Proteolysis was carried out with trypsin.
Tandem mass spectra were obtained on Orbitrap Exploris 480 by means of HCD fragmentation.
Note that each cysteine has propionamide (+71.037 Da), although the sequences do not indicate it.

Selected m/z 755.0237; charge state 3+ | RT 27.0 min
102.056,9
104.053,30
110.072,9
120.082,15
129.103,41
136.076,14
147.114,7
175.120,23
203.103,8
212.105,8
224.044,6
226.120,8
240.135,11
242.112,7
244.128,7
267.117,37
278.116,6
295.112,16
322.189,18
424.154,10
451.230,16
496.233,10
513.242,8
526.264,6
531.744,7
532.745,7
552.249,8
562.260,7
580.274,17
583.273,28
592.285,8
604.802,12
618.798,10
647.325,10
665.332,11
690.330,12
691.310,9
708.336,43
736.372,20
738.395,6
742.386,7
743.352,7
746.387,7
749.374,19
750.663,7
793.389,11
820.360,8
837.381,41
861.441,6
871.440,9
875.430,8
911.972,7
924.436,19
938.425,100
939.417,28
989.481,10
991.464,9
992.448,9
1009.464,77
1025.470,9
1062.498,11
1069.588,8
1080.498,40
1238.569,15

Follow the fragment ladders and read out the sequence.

For precursor m/z 755.0237 and charge 3+: neutral mass 2262.049 Da.

The y-ion series, read from the C-terminus, with a start of 19.018 (water plus a proton):
y1 175.120: +156.102 = R
y2 322.189: +147.069 = F
y3 451.230: +129.041 = E
y4 580.274: +129.044 = E
y5 708.336: +128.062 = Q
y6 837.381: +129.045 = E
y7 938.425: +101.044 = T
y8 1009.464: +71.039 = A
y9 1080.498: +71.034 = A
y11 1238.569: +158.071 = possibly A + S, or G + T
From: last y ion; to: whole peptide (MH+); difference: 1024.49 = residues left unassigned

With a proton (1.007) as the starting point, the b ladder from the N-terminus reads:
b2 295.112: +294.105 = possibly F + M(+15.99), or M + Y
b3 424.154: +129.042 = E
b4 552.249: +128.095 = K
b5 665.332: +113.083 = L/I
b6 736.372: +71.040 = A
b7 793.389: +57.017 = G
b8 924.436: +131.047 = M
b9 1025.470: +101.034 = T

Reading, N- to C-terminus: <294.105>EKLAGMT<158.071>AATEQEEFR (unresolved stretches are given as masses). Mass does not tell L from I, so L stands for either.

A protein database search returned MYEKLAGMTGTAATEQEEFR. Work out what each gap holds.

The gap of 294.105 is MY, calculated 294.104.
The gap of 158.071 is GT, calculated 158.069.
Calculated mass 2262.030 Da; observed 2262.049 Da.

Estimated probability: 0.99
Interpreted peaks: 102.056 -> imm. E; 104.053 -> imm. M; 120.082 -> imm. F; 136.076 -> imm. Y; 175.120 -> y1; 226.120 -> y3++; 244.128 -> internal-TAA; 267.117 -> a2; 295.112 -> b2; 322.189 -> y2; 424.154 -> b3; 451.230 -> y3; 496.233 -> y8-H2O++; 513.242 -> b9++; 531.744 -> y9-H2O++; 532.745 -> b10-H2O++; 552.249 -> b4; 562.260 -> y4-H2O; 580.274 -> y4; 583.273 -> b11-H2O++; 592.285 -> b11++; 618.798 -> b12-H2O++; 647.325 -> b5-H2O; 665.332 -> b5; 690.330 -> y5-H2O; 691.310 -> y5-NH3; 708.336 -> y5; 736.372 -> b6; 793.389 -> b7; 820.360 -> y6-NH3; 837.381 -> y6; 924.436 -> b8; 938.425 -> y7; 991.464 -> y8-H2O; 992.448 -> y8-NH3; 1009.464 -> y8; 1025.470 -> b9; 1062.498 -> y9-H2O; 1080.498 -> y9; 1238.569 -> y11